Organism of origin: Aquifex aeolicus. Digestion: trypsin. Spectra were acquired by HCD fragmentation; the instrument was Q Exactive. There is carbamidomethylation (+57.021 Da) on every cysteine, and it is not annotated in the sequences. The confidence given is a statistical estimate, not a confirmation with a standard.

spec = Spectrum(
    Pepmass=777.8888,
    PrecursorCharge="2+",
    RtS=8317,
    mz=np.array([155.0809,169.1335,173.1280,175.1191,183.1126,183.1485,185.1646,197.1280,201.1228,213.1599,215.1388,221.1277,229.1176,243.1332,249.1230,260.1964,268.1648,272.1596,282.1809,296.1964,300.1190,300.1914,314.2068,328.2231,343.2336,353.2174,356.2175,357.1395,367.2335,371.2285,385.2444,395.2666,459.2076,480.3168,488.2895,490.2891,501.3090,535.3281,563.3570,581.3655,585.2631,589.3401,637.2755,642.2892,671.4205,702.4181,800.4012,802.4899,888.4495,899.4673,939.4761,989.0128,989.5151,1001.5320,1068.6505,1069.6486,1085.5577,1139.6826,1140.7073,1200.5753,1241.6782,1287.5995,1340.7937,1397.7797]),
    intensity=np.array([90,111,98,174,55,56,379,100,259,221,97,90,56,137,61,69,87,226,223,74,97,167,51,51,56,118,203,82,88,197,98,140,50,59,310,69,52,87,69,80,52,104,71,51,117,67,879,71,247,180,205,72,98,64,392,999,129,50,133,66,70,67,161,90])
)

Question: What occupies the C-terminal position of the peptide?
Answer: R (arginine).

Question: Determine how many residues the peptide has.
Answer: 13 residues in total.

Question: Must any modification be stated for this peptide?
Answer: No.

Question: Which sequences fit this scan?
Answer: IGPSDWVPWLNDR 99%

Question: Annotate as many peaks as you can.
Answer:
175.1191 → y1
800.4012 → y6
899.4673 → y7
1085.5577 → y8
1200.5753 → y9
1287.5995 → y10
268.1648 → b3

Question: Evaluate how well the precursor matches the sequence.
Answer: The calculated m/z is 777.8886, so the error is +0.2 ppm.

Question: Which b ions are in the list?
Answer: b3.